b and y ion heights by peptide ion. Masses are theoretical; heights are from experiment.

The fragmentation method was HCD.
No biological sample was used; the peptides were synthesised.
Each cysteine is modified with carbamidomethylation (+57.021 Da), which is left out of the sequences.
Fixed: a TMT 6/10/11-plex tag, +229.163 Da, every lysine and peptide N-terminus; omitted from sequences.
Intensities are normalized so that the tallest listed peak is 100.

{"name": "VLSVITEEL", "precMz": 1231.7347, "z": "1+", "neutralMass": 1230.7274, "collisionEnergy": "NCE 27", "mz_array": [329.239,442.323,491.235,529.355,604.319,628.423,741.507,842.555,903.503,971.597,1100.640], "intensity_array": [19,26,1,27,1,74,100,42,3,53,65], "ion": ["b1","b2","y4","b3","y5","b4","b5","b6","y8","b7","b8"]}

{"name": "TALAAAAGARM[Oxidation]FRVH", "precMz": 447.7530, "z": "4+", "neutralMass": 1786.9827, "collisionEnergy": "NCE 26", "mz_array": [156.077,331.218,354.187,377.866,401.545,402.255,425.224,466.748,495.259,515.339,530.777,566.296,586.376,601.814,637.333,657.413,728.450], "intensity_array": [5,3,6,17,13,52,3,2,43,82,86,100,78,72,34,31,4], "ion": ["y1","b1","y9(3+)","y10(3+)","y11(3+)","b2","y12(3+)","y7(2+)","y8(2+)","b3","y9(2+)","y10(2+)","b4","y11(2+)","y12(2+)","b5","b6"]}

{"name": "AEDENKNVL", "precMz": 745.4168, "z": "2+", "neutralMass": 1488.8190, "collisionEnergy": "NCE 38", "mz_array": [301.207,430.250,545.277,573.314,630.335,674.319,679.869,702.471,788.362,816.514,945.557,1189.626], "intensity_array": [26,20,74,17,100,22,47,10,12,14,27,10], "ion": ["b1","b2","b3","b6(2+)","b7(2+)","b4","b8(2+)","y4","b5","y5","y6","y8"]}

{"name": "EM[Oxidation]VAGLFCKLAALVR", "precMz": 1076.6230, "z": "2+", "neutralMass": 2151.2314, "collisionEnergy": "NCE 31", "mz_array": [175.119,359.213,387.271,458.309,506.248,529.346,605.317,642.430,676.354,733.375,846.459,897.520,940.033,989.567,993.528,1159.718,1306.787,1419.871,1476.892,1547.929,1646.998], "intensity_array": [100,66,18,13,30,28,28,14,35,16,25,49,14,41,20,31,55,25,62,60,18], "ion": ["y1","b1","y3","y4","b2","y5","b3","y6","b4","b5","b6","y14(2+)","b13(2+)","b14(2+)","b7","y8","y9","y10","y11","y12","y13"]}

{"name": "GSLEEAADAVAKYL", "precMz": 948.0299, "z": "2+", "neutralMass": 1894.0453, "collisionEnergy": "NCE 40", "mz_array": [287.192,295.165,374.224,487.308,616.350,652.423,723.460,745.393,800.951,816.430,822.529,882.483,887.467,893.566,1002.494,1008.593,1073.531,1079.630,1150.667,1172.600,1243.637,1279.710,1408.752], "intensity_array": [31,1,62,42,69,32,41,72,16,41,10,5,22,25,100,9,47,7,7,25,13,3,3], "ion": ["b1","y2","b2","b3","b4","y3","y4","b5","b12(2+)","b6","y5","b13(2+)","b7","y6","b8","y7","b9","y8","y9","b10","b11","y10","y11"]}